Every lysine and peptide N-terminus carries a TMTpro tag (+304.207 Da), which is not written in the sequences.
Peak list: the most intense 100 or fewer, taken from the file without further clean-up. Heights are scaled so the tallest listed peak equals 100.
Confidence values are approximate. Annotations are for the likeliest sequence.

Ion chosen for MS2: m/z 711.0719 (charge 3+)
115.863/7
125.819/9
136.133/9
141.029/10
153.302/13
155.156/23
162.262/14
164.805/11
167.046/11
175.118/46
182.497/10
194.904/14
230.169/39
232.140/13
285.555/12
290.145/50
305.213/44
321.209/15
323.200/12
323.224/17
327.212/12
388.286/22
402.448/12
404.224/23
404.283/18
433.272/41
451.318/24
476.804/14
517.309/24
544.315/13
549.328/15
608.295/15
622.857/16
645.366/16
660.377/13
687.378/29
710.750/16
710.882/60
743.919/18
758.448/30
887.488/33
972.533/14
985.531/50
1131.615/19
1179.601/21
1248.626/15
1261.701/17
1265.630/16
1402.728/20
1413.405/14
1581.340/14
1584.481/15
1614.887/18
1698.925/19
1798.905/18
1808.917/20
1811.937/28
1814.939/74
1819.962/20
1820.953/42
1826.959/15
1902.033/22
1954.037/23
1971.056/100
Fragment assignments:
- y1, 175.118
- tag ion, 305.213
- b1, 433.272
- y8, 887.488
- y7, 758.448
- b6++, 687.378
- y5, 517.309
- y4, 404.224
- y10, 1179.601
- y12, 1698.925
- b8, 1614.887
- b7++, 743.919
- y6, 645.366
- b5++, 622.857
- b4-H2O++, 549.328
- b3++, 476.804
- y2, 232.140
Sequence: QSKYEELQITAGR (0.99)
Mods: only the fixed ones
Theoretical neutral mass: 2130.1930 Da
Error: +0.4 ppm
Bonds covered: 9 of 12
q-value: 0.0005
Precursor neutral mass: 2130.194 Da
Residues whose order the peaks leave open: S2-K3, Y4-E5, T10-A11

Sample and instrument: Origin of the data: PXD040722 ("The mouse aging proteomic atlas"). The sample analysed here came from Mus musculus. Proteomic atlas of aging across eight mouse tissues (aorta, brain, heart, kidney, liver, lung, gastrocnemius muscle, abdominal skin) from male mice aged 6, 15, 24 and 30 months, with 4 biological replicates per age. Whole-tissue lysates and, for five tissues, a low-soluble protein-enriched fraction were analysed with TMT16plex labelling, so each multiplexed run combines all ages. Conditions of this sample: strain: C57BL/6J; genotype: wild type; mixed in run: ages 6, 15, 24 and 30 months. The peptides come from proteins digested with trypsin. The peptides were measured on Orbitrap Fusion Lumos.